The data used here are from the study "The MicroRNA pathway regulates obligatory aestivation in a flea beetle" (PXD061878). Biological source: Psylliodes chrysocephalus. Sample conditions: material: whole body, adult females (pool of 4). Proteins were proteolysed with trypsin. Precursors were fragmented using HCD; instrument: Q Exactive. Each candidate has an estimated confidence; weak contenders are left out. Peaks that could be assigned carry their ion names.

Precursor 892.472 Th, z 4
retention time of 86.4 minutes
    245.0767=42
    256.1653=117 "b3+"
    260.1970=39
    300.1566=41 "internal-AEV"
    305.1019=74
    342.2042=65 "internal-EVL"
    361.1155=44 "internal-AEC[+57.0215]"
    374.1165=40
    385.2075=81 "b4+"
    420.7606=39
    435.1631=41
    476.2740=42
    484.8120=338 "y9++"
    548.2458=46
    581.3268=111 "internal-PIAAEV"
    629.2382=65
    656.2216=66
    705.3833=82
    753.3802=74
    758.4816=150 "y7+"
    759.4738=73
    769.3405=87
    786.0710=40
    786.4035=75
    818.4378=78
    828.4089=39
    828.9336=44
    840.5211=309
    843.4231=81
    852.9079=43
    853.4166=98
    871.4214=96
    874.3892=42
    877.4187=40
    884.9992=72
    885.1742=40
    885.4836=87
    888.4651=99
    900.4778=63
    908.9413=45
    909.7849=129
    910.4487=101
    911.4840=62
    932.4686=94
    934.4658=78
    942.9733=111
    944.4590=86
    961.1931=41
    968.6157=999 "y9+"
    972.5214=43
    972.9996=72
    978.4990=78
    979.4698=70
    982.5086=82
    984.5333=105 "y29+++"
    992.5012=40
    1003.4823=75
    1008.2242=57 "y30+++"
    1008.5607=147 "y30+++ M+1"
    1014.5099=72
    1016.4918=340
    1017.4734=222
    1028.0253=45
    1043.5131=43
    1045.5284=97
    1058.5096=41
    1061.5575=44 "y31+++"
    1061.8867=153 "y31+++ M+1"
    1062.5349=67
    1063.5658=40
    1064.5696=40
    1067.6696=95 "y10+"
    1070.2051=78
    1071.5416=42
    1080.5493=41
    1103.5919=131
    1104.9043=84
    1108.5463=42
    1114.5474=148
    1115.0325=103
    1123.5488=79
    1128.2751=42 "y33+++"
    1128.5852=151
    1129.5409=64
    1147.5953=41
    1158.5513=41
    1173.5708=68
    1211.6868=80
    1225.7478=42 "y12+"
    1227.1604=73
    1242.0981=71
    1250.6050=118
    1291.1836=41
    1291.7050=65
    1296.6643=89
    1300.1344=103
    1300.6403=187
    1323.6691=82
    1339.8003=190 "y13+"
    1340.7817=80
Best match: ALAEC[+57.0215]AAEVAPDALIGIITNPVNSAVPIAAEVLKK, carrying a calcium ion in place of two protons (+37.947 Da) at an undetermined site (tentative, 40%)